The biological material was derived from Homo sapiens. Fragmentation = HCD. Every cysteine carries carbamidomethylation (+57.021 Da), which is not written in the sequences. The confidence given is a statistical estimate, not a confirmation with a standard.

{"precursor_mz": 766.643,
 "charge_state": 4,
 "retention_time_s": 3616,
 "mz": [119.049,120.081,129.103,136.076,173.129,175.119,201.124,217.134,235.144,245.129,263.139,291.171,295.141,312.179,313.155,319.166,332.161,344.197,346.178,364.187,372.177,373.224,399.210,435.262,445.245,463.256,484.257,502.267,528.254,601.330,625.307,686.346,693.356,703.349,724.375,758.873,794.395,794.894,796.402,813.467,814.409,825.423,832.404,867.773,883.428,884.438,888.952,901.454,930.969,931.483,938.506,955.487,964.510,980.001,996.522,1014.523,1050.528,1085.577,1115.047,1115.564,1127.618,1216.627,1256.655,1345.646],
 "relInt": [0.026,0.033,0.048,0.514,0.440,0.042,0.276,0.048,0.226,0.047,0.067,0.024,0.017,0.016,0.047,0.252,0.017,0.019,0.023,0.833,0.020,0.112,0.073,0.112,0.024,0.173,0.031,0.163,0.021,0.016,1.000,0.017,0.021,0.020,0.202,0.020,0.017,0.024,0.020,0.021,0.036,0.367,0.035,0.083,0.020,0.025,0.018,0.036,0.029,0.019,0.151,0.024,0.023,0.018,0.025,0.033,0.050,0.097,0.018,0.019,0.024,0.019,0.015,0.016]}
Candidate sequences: {"SLYVPFKEPSQSLLEEMFLTVPESHR": 0.99}
Elemental formula: C140H215N33O42S; Calculated monoisotopic mass: 3062.5423 Da; Cleavages seen: 16 of 25; Measured neutral mass: 3062.543 Da; Stretches of unproven order: S1-L2, P5-K7, P9-L13, L14-E16
What each peak is:
imm F: 120.081
imm Y: 136.076
a2: 173.129
y1: 175.119
b2: 201.124
PF-CO internal: 217.134
YV-CO internal: 235.144
PF internal: 245.129
YV internal: 263.139
y2: 312.179
y5++: 313.155
VPF internal: 344.197
b3-H2O: 346.178
b3: 364.187
LEE internal: 372.177
PFK internal: 373.224
y3: 399.210
a4: 435.262
b4-H2O: 445.245
b4: 463.256
PFKE internal: 502.267
y4: 528.254
y5: 625.307
y6: 724.375
y13++: 794.395
y13++ isotope: 794.894
y7: 825.423
y22+++: 867.773
y8: 938.506
b8: 964.510
y18++: 1050.528
y9: 1085.577
y19++: 1115.047
y10: 1216.627